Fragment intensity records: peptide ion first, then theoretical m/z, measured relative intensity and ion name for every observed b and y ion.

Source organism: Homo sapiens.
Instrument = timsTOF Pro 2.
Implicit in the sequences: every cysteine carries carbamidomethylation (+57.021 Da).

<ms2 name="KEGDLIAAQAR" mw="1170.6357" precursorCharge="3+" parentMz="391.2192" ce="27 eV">
<mz>374.215 430.193 445.252 516.289 543.277 629.373 656.361 727.398</mz>
<rel>71 87 100 96 48 57 60 52</rel>
<annotation>"y3" "b4" "y4" "y5" "b5" "y6" "b6" "b7"</annotation>
</ms2>

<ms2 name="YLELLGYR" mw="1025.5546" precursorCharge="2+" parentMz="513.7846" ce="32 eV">
<mz>277.155 338.182 395.204 406.197 508.288 519.281 621.372 689.387 750.414 863.499</mz>
<rel>19 24 27 38 61 22 76 20 100 43</rel>
<annotation>"b2" "y2" "y3" "b3" "y4" "b4" "y5" "b6" "y6" "y7"</annotation>
</ms2>

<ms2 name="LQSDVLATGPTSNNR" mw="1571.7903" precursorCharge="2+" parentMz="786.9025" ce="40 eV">
<mz>242.150 329.182 403.205 444.209 543.277 591.284 656.361 688.337 727.398 745.359 828.446 846.406 885.468 917.444 1030.528 1083.568 1129.596 1244.623 1331.655</mz>
<rel>29 71 50 34 43 22 64 45 87 60 49 91 34 100 55 16 92 16 43</rel>
<annotation>"b2" "b3" "y3" "b4" "b5" "y5" "b6" "y6" "b7" "y7" "b8" "y8" "b9" "y9" "y10" "b11" "y11" "y12" "y13"</annotation>
</ms2>

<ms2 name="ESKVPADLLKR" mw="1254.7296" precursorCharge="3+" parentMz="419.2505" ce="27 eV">
<mz>265.195 303.214 345.177 406.753 416.298 444.245 456.287 520.335 529.382 612.335 644.409 715.446 727.362 812.499 911.567</mz>
<rel>26 33 39 48 100 19 38 9 47 23 40 44 12 88 10</rel>
<annotation>"y4++" "y2" "b3" "y7++" "y3" "b4" "y8++" "y9++" "y4" "b6" "y5" "y6" "b7" "y7" "y8"</annotation>
</ms2>

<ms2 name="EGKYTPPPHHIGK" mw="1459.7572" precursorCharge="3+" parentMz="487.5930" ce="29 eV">
<mz>441.751 454.277 579.277 591.336 676.330 688.389 773.383 785.442 882.494</mz>
<rel>73 81 96 58 42 100 21 82 35</rel>
<annotation>"y8++" "y4" "b5" "y5" "b6" "y6" "b7" "y7" "y8"</annotation>
</ms2>

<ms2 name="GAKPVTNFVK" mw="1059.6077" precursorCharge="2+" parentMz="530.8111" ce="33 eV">
<mz>453.282 507.293 554.330 608.340 668.373 707.409 804.461 815.441 914.509 932.556</mz>
<rel>34 38 32 15 29 27 100 50 42 32</rel>
<annotation>"b5" "y4" "b6" "y5" "b7" "y6" "y7" "b8" "b9" "y8"</annotation>
</ms2>

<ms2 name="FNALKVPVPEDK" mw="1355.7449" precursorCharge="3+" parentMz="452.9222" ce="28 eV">
<mz>262.119 262.140 333.156 342.682 385.732 391.182 446.240 456.263 488.235 548.324 574.335 587.304 605.346 673.403 684.356 770.456 783.425 869.524 911.520 1024.604</mz>
<rel>81 40 59 45 32 24 63 94 100 48 5 46 67 41 79 38 35 49 17 28</rel>
<annotation>"b2" "y2" "b3" "y6++" "b7++" "y3" "b4" "y8++" "y4" "y10++" "b5" "y5" "y11++" "b6" "y6" "b7" "y7" "b8" "y8" "y9"</annotation>
</ms2>

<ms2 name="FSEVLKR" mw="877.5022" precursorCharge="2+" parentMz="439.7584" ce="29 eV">
<mz>303.214 364.150 416.298 515.366 644.409 731.441</mz>
<rel>20 19 16 43 32 100</rel>
<annotation>"y2" "b3" "y3" "y4" "y5" "y6"</annotation>
</ms2>

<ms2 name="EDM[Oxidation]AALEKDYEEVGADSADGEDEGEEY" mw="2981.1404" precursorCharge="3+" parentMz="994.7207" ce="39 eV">
<mz>534.186 647.271 656.274 720.795 770.330 776.313 798.840 834.359 904.408 1019.435 1103.925 1224.988 1243.487 1296.025 1440.583 1443.503 1539.652 1542.571 1596.673</mz>
<rel>57 96 100 85 77 43 64 50 41 20 85 68 45 21 19 10 33 32 67</rel>
<annotation>"b5" "b6" "b11++" "b12++" "b13++" "b7" "b14++" "b15++" "b8" "b9" "y20++" "y22++" "b23++" "y24++" "b12" "y14" "b13" "y15" "b14"</annotation>
</ms2>

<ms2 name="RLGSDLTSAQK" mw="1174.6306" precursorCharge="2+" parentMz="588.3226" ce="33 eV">
<mz>275.171 529.273 642.357 830.437 901.474 1029.532</mz>
<rel>84 100 76 97 13 84</rel>
<annotation>"y2" "b5" "b6" "b8" "b9" "b10"</annotation>
</ms2>

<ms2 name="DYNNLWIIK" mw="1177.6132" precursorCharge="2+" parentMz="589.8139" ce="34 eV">
<mz>373.281 507.183 672.444 786.487 900.530 919.431</mz>
<rel>81 59 22 50 100 70</rel>
<annotation>"y3" "b4" "y5" "y6" "y7" "b7"</annotation>
</ms2>

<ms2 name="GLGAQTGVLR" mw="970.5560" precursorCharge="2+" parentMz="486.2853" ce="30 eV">
<mz>228.134 288.203 299.171 387.271 427.230 444.293 545.341 673.399 744.436 801.458</mz>
<rel>38 17 25 15 35 48 99 31 29 100</rel>
<annotation>"b3" "y2" "b4" "y3" "b5" "y4" "y5" "y6" "y7" "y8"</annotation>
</ms2>